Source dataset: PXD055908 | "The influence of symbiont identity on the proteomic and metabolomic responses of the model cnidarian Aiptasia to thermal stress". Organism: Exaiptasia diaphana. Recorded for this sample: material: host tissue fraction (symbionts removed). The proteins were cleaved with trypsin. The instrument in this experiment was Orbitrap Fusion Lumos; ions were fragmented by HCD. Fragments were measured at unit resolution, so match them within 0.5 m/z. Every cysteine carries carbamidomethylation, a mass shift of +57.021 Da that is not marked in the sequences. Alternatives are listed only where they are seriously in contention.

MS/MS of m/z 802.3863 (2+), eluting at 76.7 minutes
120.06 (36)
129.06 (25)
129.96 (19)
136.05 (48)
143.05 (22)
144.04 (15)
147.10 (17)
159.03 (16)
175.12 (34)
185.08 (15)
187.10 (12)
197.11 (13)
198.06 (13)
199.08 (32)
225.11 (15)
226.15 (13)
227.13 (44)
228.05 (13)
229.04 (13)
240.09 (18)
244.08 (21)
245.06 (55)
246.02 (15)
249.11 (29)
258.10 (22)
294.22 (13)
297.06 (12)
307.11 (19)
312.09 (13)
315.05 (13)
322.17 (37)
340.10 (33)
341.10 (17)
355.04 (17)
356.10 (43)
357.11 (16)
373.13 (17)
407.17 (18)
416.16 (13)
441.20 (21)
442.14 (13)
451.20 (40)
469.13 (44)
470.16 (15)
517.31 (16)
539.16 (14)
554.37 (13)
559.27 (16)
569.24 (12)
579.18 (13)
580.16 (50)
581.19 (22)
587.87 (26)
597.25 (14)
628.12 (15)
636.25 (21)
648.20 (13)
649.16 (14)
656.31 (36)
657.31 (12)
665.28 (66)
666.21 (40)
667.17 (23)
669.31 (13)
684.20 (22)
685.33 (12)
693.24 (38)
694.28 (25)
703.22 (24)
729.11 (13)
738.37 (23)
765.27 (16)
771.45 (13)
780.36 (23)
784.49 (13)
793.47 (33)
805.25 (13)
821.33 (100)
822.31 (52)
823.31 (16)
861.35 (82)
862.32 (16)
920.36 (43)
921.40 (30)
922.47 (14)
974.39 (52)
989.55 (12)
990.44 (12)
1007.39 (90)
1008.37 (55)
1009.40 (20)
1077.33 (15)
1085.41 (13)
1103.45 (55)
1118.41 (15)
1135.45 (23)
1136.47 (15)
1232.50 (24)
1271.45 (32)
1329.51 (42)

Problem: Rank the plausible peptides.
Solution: (pyro)-QLDEQSVQIEEFR, probability 0.99

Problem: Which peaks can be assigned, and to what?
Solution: imm(F) 120.06 | y1 175.12 | a2 197.11 | b2 225.11 | a3 312.09 | y2 322.17 | b3 340.10 | a4 441.20 | y3 451.20 | b4 469.13 | b4 isotope 470.16 | a5 569.24 | b5-H2O 579.18 | y4 580.16 | y4 isotope 581.19 | b5 597.25 | b6 684.20 | b6 isotope 685.33 | y5 693.24 | b7-H2O 765.27 | parent-H2O²⁺ 793.47 | y6 821.33 | y6 isotope 822.31 | y7 920.36 | y7 isotope 921.40 | y8-NH3 990.44 | y8 1007.39 | y8 isotope 1008.37 | y9 or b10-H2O 1135.45

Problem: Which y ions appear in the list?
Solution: y1, y2, y3, y4, y5, y6, y7 and y8.